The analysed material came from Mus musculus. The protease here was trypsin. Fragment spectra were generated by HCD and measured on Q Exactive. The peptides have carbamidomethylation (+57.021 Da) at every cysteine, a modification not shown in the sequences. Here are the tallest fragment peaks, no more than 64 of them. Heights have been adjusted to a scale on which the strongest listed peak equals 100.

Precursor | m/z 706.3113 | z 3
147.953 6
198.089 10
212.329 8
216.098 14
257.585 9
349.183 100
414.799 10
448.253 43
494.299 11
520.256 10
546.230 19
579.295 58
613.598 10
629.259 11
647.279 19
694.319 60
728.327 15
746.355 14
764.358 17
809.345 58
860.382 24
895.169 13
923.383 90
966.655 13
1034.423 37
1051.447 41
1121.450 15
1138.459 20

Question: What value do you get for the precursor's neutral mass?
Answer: It comes to 2115.912 Da, via (m/z − 1.00728) × 3.

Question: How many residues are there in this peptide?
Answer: Number of residues: 19.

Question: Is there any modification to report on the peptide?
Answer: Modifications to report: none.

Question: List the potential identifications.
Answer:
#1 EPHAETVNTSQNDDMVSSR, probability 0.99

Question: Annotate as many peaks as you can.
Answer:
y3: 349.183
y4: 448.253
y5: 579.295
y6: 694.319
y7: 809.345
y8: 923.383
y9: 1051.447
b7: 764.358
y9-NH3: 1034.423
y10-NH3: 1121.450
b5-H2O: 546.230
b6-H2O: 647.279
b8-H2O: 860.382
int NT-H2O: 198.089
int NT: 216.098

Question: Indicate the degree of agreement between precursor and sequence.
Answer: The computed m/z is 706.3115; the error is therefore -0.3 ppm.

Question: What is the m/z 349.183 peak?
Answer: The peak at m/z 349.183 is y3: the last 3 residues (SSR), charge 1+.

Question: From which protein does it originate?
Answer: Protein ELYS (Ahctf1, Q8CJF7), residues 1716 to 1734.